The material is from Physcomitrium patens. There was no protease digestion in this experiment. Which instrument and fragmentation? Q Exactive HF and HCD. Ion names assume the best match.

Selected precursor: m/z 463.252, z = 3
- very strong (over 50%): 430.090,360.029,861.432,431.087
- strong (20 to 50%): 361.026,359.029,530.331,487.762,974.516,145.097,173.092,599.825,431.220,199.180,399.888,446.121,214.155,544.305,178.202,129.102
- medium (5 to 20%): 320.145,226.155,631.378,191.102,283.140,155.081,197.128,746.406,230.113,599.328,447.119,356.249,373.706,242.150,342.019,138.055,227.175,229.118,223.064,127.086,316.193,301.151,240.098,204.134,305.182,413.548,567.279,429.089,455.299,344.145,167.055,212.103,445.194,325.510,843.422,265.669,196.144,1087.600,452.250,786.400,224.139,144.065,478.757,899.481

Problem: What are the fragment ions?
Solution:
204.134 y2
305.182 y3
530.331 y5
265.669 y5++
631.378 y6
316.193 y6++
746.406 y7
373.706 y7++
861.432 y8
431.220 y8++
974.516 y9
487.762 y9++
1087.600 y10
544.305 y10++
173.092 b2
301.151 b3
843.422 y8-H2O
478.757 y9-H2O++
599.328 y11-H2O++
599.825 y11-NH3++
155.081 b2-H2O
283.140 b3-H2O
145.097 a2
344.145 internal-IDD
445.194 internal-IDDT
455.299 internal-PKTK

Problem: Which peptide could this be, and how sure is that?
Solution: ATQIIDDTPKTKG, near certain

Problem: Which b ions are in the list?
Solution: b2 and b3.

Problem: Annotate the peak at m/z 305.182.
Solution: That's y3 at m/z 305.182, in other words the last 3 residues (TKG), charge 1+.

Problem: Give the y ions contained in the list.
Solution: y2, y3, y5, y6, y7, y8, y9 and y10.

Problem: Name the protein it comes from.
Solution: Photosystem II reaction center protein H (psbH, Q6YXN1), residues 2 to 14.